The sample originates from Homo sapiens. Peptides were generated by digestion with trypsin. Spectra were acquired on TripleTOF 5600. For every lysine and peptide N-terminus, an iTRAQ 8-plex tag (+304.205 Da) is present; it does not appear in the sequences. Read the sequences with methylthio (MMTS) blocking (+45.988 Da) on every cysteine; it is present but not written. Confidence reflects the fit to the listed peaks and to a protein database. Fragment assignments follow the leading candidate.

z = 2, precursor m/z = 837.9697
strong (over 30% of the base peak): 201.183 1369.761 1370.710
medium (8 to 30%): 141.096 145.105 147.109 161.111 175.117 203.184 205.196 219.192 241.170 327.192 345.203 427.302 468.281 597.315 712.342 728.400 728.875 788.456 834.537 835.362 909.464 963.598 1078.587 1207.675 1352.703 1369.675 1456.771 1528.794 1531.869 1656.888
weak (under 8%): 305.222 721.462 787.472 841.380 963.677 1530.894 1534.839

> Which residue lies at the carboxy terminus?
Arginine [R].

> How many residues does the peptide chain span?
It has 8 residues.

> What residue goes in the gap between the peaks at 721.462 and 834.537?
The spacing comes out at 113.075. That corresponds to leucine or isoleucine (L/I), residue mass 113.084.

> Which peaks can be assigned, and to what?
175.117 y1
721.462 y3
834.537 y4
963.598 y5
1207.675 y7
468.281 b1
597.315 b2
712.342 b3
841.380 b4

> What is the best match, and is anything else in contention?
* YEDEINKR: 0.99

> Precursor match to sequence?
Calculated m/z 837.9672 implies an error of +3.0 ppm.

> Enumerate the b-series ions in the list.
b1, b2, b3 and b4.

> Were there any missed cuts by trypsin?
Missed cleavage count: 1; located after K7.

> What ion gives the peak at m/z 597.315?
m/z 597.315 corresponds to b2, i.e. the first 2 residues (YE), charge 1+.